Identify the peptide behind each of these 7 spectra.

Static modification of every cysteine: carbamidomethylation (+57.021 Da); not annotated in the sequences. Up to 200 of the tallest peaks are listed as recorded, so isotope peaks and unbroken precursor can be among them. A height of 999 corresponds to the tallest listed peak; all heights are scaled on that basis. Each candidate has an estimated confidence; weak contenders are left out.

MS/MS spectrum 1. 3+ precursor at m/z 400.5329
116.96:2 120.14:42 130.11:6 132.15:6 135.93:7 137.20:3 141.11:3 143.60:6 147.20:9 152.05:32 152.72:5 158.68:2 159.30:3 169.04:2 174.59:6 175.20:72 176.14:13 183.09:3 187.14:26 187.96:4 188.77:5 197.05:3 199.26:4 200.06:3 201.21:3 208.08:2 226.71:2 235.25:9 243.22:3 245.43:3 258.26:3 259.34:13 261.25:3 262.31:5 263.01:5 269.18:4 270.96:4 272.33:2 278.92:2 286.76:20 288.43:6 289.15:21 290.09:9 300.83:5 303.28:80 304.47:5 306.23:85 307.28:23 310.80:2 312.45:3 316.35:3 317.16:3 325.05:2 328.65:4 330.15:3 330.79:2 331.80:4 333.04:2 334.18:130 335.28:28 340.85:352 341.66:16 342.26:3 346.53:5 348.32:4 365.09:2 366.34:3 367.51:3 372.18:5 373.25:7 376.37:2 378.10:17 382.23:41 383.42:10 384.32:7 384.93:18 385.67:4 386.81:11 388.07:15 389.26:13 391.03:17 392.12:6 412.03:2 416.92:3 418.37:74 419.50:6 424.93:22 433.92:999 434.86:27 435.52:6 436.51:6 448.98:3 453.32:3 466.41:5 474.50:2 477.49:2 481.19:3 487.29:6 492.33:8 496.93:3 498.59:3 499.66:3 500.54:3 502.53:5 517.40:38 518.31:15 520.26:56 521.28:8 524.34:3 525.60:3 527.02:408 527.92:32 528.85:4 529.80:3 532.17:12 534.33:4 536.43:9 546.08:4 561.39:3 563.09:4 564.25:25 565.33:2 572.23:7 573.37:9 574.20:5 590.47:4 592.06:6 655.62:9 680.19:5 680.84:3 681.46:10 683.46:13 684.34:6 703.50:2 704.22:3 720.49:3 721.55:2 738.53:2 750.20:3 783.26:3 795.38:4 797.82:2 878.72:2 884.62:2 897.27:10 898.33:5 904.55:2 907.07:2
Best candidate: FWADYVDRK
Posterior probability: 99%
Elemental formula: C57H78N14O15
Bond coverage: 6 of 8
Protein: Probable glutathione S-transferase GSTU1 (GSTU1, Q10CE7)
Order not shown by the fragments: A3-D4, R8-K9
Ions assigned:
433.92: y7(2+)
527.02: y8(2+)
340.85: y5(2+)
334.18: b2
306.23: a2
303.28: y2
418.37: y3
520.26: b4
517.40: y4
424.93: y7-18(2+)
518.31: y4+i
521.28: b4+i
419.50: y3+i

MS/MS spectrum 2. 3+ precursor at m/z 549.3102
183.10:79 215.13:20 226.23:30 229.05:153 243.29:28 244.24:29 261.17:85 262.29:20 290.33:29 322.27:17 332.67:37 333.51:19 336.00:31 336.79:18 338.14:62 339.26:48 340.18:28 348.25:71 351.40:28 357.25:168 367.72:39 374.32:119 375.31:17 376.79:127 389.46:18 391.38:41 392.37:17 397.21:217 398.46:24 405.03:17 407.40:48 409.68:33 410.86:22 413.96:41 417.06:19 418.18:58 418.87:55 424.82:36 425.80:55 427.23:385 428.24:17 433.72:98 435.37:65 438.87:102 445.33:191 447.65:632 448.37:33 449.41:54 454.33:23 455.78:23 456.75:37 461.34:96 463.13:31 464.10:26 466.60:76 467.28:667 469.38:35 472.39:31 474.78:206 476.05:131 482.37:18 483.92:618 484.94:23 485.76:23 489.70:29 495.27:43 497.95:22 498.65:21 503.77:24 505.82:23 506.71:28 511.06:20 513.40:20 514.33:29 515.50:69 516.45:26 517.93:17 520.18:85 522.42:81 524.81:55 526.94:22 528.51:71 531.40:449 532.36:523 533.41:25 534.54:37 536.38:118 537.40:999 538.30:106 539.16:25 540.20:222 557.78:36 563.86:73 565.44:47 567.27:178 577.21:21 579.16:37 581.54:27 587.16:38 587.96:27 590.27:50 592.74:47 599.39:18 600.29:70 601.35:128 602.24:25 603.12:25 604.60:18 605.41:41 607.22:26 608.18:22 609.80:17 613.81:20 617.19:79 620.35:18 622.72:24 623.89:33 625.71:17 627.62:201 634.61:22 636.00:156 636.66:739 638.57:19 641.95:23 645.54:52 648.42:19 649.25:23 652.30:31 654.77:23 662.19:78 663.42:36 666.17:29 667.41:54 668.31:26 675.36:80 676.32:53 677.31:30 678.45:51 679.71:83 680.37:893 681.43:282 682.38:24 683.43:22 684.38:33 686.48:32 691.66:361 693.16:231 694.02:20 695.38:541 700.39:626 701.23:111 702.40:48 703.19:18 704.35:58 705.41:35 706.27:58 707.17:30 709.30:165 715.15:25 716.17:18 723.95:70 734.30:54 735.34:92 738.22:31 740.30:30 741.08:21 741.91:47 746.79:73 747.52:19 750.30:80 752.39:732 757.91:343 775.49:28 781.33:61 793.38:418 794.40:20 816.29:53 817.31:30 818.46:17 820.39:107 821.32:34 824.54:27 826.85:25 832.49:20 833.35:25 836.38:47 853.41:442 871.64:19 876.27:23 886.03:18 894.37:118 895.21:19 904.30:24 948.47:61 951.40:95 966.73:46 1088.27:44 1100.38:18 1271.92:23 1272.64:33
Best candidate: LDQPIILTGYSALNK
Posterior probability: 99%
Elemental formula: C75H124N18O23
Bond coverage: 11 of 14
Protein: Acetyl-CoA carboxylase 2 (ACC2, B9FK36)
Order not shown by the fragments: L1-D2, Q3-I5
Ions assigned:
680.37: b6
636.66: b12(2+) or y12-18(2+)
752.39: y7
467.28: b9-18(2+)
447.65: b8(2+)
483.92: y9(2+)
695.38: y6
532.36: y5
853.41: y8
793.38: b7
427.23: y8(2+) or y4-18
681.43: b6+i
540.20: y10(2+)
397.21: b7(2+)
474.78: y9-18(2+)
445.33: y4
567.27: b5
357.25: b3 or y3-17
709.30: y13(2+)
229.05: b2
601.35: b11(2+)
376.79: y7(2+)
374.32: y3
438.87: b8-18(2+)
951.40: b9
735.34: y7-17
261.17: y2
750.30: b14(2+)
1272.64: b12
514.33: y5-18
533.41: y5+i
794.40: b7+i
375.31: y3+i

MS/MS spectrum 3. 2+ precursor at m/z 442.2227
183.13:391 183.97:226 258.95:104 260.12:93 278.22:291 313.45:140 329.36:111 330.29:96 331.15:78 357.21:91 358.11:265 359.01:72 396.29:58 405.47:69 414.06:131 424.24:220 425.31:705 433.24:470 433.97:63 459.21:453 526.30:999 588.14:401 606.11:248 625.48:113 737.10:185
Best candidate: [-17.0265]-QFVTFMK
Posterior probability: 99%
Elemental formula: C43H62N8O10S
Bond coverage: 5 of 6
Protein: Translationally-controlled tumor protein homolog (TCTP, P35681)
Order not shown by the fragments: Q1-F2
Ions assigned:
526.30: y4
425.31: y3
433.24: precursor-18(2+)
459.21: b4
588.14: b5-18
278.22: y2
358.11: b3
606.11: b5
737.10: b6
313.45: y5(2+)
625.48: y5
258.95: b2
359.01: b3+i

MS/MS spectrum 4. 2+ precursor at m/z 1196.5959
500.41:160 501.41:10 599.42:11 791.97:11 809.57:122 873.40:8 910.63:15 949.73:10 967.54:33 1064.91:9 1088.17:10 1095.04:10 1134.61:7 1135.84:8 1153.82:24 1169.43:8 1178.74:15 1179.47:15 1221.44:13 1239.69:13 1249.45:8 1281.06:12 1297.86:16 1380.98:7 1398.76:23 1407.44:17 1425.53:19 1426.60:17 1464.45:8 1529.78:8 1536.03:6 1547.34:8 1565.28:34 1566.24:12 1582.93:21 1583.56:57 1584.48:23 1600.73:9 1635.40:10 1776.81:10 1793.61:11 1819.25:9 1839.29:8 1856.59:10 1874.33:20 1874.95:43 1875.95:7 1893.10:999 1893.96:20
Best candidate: VTELMFADSTGSWGTPLVPVER
Posterior probability: 90%
Elemental formula: C107H166N26O34S
Bond coverage: 5 of 21
Protein: Acetyl-CoA carboxylase 1 (ACC1, Q8S6N5)
Order not shown by the fragments: V1-S9, T10-S12, G14-T15, P16-V18, P19-R22
Ions assigned:
1893.10: b18
500.41: y4
809.57: y7
1583.56: b15
1874.95: b18-18
967.54: y9
1153.82: y10
1584.48: b15+i
1398.76: y13
1582.93: y15-18
1893.96: b18+i
501.41: y4+i
1875.95: b18-18+i

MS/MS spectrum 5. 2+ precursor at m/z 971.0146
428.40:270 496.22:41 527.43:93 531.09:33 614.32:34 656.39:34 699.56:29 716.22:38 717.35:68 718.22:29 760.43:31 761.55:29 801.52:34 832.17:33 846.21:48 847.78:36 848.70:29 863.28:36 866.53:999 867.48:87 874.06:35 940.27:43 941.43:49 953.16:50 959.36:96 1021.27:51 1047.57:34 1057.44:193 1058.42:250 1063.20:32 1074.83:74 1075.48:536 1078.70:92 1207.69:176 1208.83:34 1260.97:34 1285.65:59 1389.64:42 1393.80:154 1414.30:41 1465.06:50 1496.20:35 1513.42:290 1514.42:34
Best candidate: NSGAFAWEIVPIEVPVGR
Posterior probability: 90%
Elemental formula: C90H137N23O25
Bond coverage: 7 of 17
Order not shown by the fragments: N1-A6, I9-V10, P11-I12, P15-R18
Ions assigned:
866.53: y8
1075.48: b10
428.40: y4
1058.42: b10-17
1057.44: b10-18
1207.69: y11
1393.80: y12
959.36: b9-17
527.43: y5
1078.70: y10
867.48: y8+i
717.35: b7-17
1285.65: b12
846.21: b8-17
716.22: b7-18
863.28: b8
656.39: y6
1047.57: a10
1208.83: y11+i
718.22: b7-17+i

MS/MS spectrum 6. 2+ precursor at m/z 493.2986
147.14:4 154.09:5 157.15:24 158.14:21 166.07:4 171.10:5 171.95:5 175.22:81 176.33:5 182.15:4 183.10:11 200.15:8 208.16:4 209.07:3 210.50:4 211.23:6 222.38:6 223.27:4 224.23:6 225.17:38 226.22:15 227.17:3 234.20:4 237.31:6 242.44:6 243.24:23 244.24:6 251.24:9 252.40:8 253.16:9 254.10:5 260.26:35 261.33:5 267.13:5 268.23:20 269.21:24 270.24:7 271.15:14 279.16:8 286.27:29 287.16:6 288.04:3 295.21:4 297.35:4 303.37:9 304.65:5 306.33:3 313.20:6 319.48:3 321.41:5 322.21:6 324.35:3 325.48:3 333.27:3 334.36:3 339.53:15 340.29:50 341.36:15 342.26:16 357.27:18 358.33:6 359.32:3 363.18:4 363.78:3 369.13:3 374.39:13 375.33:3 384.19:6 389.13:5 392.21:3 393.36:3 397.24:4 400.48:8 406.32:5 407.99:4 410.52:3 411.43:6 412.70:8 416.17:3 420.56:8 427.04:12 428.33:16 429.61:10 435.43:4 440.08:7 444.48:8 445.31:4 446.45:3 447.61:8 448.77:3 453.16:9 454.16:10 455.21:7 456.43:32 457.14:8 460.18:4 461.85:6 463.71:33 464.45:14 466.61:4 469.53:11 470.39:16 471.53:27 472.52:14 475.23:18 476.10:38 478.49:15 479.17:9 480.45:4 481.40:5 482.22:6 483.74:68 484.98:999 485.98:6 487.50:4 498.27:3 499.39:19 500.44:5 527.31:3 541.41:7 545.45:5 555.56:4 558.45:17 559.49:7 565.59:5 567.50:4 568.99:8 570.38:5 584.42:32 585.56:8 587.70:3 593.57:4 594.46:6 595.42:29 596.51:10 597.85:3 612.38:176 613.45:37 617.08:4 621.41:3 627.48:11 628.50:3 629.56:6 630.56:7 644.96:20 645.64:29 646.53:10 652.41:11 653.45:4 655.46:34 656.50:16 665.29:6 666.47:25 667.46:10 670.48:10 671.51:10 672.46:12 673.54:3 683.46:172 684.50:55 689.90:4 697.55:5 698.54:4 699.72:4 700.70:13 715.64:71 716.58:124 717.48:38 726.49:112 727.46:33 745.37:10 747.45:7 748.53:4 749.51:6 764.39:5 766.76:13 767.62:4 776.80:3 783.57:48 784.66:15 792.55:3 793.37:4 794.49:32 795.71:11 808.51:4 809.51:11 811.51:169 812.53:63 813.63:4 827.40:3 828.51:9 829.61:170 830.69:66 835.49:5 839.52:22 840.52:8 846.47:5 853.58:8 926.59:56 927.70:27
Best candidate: RLASALAQR
Posterior probability: 99%
Elemental formula: C41H76N16O12
Bond coverage: 5 of 8
Order not shown by the fragments: A3-L6
Ions assigned:
612.38: b6
683.46: b7
829.61: y8
811.51: b8
716.58: y7
175.22: y1
830.69: y8+i
684.50: b7+i
783.57: a8
717.48: y7+i
613.45: b6+i
655.46: a7
584.42: a6
794.49: b8-17
595.42: b6-17
286.27: y2-17
666.47: b7-17
157.15: y1-18
667.46: b7-17+i
596.51: b6-17+i

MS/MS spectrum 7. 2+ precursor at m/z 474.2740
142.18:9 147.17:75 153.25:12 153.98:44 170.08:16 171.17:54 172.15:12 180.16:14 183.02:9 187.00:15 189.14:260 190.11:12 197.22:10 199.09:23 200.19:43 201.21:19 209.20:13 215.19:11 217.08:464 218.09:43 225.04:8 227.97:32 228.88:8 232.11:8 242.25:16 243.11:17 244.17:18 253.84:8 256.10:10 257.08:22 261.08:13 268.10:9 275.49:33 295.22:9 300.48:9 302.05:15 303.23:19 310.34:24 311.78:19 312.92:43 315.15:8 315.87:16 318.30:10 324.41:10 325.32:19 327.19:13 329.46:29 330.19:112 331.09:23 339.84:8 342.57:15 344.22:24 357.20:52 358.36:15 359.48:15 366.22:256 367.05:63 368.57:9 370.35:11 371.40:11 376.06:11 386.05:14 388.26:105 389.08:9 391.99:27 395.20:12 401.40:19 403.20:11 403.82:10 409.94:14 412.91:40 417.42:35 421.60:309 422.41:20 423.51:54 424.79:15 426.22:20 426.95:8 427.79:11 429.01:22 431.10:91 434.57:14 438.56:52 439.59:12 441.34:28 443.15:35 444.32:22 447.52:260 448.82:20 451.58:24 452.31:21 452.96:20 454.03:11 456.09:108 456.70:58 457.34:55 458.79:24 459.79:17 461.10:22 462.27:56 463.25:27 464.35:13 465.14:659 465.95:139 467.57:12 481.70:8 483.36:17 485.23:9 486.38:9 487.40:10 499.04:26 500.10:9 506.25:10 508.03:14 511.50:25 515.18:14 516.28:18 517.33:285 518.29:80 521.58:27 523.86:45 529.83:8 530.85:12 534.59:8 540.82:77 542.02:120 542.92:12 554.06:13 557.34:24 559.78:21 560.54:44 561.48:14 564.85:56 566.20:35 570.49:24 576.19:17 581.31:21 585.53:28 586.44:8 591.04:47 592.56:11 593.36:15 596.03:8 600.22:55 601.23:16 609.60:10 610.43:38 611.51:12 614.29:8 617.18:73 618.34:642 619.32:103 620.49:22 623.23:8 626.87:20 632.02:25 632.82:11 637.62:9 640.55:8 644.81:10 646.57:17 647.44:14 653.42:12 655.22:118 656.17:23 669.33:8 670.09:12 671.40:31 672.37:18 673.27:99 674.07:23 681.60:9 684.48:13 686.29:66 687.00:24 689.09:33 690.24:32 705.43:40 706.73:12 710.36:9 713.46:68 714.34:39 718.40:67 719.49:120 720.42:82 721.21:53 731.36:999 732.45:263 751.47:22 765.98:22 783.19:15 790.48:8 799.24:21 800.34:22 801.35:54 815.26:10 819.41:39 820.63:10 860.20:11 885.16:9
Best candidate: SELTELKK
Posterior probability: 99%
Elemental formula: C41H74N10O15
Bond coverage: 6 of 7
Protein: ATP synthase (Os02g0131300, A3A2T4)
Order not shown by the fragments: S1-E2
Ions assigned:
731.36: y6
465.14: precursor-18(2+)
618.34: y5
217.08: b2
517.33: y4
732.45: y6+i
189.14: a2
366.22: y6(2+)
655.22: b6-18
330.19: b3
388.26: y3
619.32: y5+i
673.27: b6
431.10: b4
518.29: y4+i
147.17: y1
713.46: y6-18
801.35: b7
199.09: b2-18
674.07: b6+i
656.17: b6-18+i
389.08: y3+i

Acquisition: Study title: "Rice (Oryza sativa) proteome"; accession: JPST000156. The analysed material came from Oryza sativa. enzyme=trypsin. MS used: LTQ Orbitrap. Fragments were measured at unit resolution, so match them within 0.5 m/z.